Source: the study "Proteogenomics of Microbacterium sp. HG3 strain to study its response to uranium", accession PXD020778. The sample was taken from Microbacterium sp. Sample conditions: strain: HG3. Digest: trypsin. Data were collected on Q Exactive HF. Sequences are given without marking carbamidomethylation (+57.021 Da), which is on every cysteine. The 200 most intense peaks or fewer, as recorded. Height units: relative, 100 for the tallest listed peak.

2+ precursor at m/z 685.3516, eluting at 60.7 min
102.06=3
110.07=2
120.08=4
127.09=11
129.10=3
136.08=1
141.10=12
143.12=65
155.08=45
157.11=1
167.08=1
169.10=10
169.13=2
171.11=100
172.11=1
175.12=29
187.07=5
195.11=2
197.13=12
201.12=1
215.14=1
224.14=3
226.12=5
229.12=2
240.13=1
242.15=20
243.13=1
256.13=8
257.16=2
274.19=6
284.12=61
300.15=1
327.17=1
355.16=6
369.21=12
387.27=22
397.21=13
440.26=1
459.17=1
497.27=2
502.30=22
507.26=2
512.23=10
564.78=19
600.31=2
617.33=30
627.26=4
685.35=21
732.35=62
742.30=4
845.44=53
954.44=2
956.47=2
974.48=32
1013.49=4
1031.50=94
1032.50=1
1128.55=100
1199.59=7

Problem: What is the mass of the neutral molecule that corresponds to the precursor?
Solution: 1368.689 Da, i.e. (m/z − 1.00728) × 2.

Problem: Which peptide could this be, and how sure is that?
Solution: GLAPGEIDDDIVR (0.99)

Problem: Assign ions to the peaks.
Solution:
102.06,immonium E
127.09,internal PG-CO
141.10,internal AP-CO
143.12,a2+
155.08,internal PG
157.11,y1-H2O+
169.10,internal AP
171.11,b2+
175.12,y1+
187.07,internal GE
201.12,internal ID-CO
215.14,internal EI-CO
224.14,b3-H2O+
226.12,internal APG
229.12,internal ID
242.15,b3+
243.13,internal EI
257.16,y2-NH3+
274.19,y2+
284.12,internal PGE
300.15,internal GEI
355.16,internal APGE
387.27,y3+
397.21,internal PGEI
459.17,internal IDDD
502.30,y4+
507.26,b6-H2O+
512.23,internal PGEID
564.78,y10++
617.33,y5+
627.26,internal PGEIDD
685.35,precursor++
732.35,y6+
845.44,y7+
956.47,y8-H2O+
974.48,y8+
1013.49,y9-H2O+
1031.50,y9+
1032.50,y9+ isotope
1128.55,y10+
1199.59,y11+

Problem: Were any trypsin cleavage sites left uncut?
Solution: The peptide contains none.